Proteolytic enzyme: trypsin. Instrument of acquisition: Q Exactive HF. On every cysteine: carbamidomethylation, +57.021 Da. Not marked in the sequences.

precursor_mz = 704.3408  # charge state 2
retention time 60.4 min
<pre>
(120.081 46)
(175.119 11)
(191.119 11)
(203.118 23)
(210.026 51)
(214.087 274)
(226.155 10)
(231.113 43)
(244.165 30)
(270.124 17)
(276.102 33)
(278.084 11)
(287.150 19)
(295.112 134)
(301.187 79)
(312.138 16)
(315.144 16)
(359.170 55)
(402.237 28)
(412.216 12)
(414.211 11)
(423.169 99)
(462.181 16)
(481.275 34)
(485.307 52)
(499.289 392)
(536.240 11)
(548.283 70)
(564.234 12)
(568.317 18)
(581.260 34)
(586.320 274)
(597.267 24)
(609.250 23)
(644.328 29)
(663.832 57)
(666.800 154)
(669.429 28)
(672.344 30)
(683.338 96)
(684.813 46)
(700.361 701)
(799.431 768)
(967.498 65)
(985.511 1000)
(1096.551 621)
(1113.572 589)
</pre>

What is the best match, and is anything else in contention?
FM[Oxidation]QWVNSPTGPK, probability 0.99

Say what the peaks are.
[(985.511, "y9"), (799.431, "y8"), (700.361, "y7"), (1096.551, "y10-NH3"), (1113.572, "y10"), (499.289, "y5"), (586.320, "y6"), (295.112, "b2"), (423.169, "b3"), (683.338, "y7-NH3"), (301.187, "y3"), (548.283, "y10-H2O^2"), (967.498, "y9-H2O"), (359.170, "b3-CH4SO"), (120.081, "imm F"), (231.113, "b2-CH4SO"), (481.275, "y5-H2O"), (276.102, "int(M[Oxidation]Q)"), (672.344, "prec-CH4SO^2"), (244.165, "y2"), (402.237, "y4"), (609.250, "b4"), (287.150, "int(QW-CO)"), (462.181, "int(M[Oxidation]QW)"), (315.144, "int(QW)"), (414.211, "int(QWV)"), (226.155, "y2-H2O")]

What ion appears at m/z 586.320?
It is y6 at m/z 586.320: the last 6 residues (SPTGPK), charge 1+.

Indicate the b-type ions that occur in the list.
b2, b3 and b4.